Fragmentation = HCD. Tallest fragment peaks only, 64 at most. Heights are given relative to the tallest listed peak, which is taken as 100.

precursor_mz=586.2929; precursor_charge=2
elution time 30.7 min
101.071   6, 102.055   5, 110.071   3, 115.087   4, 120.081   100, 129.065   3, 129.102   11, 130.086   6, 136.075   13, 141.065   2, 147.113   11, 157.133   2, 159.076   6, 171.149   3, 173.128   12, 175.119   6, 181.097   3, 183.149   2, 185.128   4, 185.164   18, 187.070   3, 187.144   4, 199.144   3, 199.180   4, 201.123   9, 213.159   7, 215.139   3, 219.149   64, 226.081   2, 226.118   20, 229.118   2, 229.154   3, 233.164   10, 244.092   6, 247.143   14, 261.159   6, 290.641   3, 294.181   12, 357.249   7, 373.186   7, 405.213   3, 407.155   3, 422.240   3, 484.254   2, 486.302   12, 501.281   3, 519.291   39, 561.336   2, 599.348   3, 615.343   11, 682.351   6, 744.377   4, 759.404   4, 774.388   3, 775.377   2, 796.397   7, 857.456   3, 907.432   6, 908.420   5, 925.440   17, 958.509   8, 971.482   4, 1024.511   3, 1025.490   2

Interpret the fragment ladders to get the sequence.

Since the precursor at m/z 586.2929 has charge 2+, its neutral mass is 1170.571 Da.

y ladder (C-terminus first), start = water + proton (19.018):
y1 147.113: +128.095 = K
y2 294.181: +147.068 = F
y3 422.240: +128.059 = Q
y4 519.291: +97.051 = P
y5 682.351: +163.060 = Y
y6 796.397: +114.046 = N
y7 925.440: +129.043 = E
y8 1024.511: +99.071 = V
Step from the last y ion to MH+: 147.07 = F

The peptide matched here is FVENYPQFK; its mass is calculated as 1170.571 Da.

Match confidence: 99%
Peak labels: y1 (147.113) | y2 (294.181) | y3 (422.240) | y4 (519.291) | y5 (682.351) | y6 (796.397) | y7 (925.440) | y8 (1024.511) | b2 (247.143) | y1-H2O (129.102) | y1-NH3 (130.086) | y3-NH3 (405.213) | y4-H2O (501.281) | y7-H2O (907.432) | y7-NH3 (908.420) | a2 (219.149) | int VE-CO (201.123) | int EN-H2O (226.081) | int PQ (226.118) | int VE (229.118) | int EN (244.092) | int PQF (373.186) | int ENY (407.155) | Q immonium (101.071) | E immonium (102.055) | F immonium (120.081) | Y immonium (136.075)
Apparently also in the isolation window: IVTLEEEPIK [z=2] - b2 (213.159) | y3 (357.249) | y6 (744.377) | y7 (857.456) | y8 (958.509)